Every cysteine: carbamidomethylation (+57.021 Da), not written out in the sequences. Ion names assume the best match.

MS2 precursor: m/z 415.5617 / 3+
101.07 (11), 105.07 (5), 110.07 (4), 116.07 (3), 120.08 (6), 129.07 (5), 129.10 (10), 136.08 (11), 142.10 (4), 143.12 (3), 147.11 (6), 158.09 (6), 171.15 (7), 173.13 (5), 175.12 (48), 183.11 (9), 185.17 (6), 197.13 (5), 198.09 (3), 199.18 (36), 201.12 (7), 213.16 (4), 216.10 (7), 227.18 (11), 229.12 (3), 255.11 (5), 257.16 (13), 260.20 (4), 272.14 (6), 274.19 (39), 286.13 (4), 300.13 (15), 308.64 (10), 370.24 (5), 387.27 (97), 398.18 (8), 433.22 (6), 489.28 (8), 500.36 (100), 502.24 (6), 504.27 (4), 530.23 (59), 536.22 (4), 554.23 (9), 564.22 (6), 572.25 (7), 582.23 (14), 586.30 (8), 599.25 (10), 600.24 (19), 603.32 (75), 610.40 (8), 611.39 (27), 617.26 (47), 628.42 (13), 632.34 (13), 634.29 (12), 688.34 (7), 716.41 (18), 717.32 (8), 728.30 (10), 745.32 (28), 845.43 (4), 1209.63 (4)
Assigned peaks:
175.12	y1
274.19	y2
387.27	y3
500.36	y4
628.42	y5
272.14	b2
530.23	b5
617.26	b6
745.32	b7
158.09	y1-17
257.16	y2-17
370.24	y3-17
611.39	y5-17
255.11	b2-17
398.18	b4-18
599.25	b6-18
600.24	b6-17
300.13	b6-18(2+)
728.30	b7-17
502.24	a5
185.17	int LV-28
198.09	int SQ-18
199.18	int LL-28
213.16	int LV
216.10	int SQ
227.18	int LL
101.07	imm(Q)
Sequences that fit:
1. DRGSNSQLLVR: confident, 99%
PTMs: none
Formula: C50H89N19O18
Monoisotopic mass: 1243.6633 Da
Error: -0.0 ppm
Share of listed intensity explained: 66%
Bonds covered: 7 of 10
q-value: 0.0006
Order not fixed by the main ion series: D1-R2, G3-N5

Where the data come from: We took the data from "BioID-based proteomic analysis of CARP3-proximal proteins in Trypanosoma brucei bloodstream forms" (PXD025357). Source species: Trypanosoma brucei. The protease here was trypsin. The experiment used Q Exactive as its mass spectrometer. Fragment m/z values are singly charged equivalents where a charge could be assigned, and as recorded otherwise.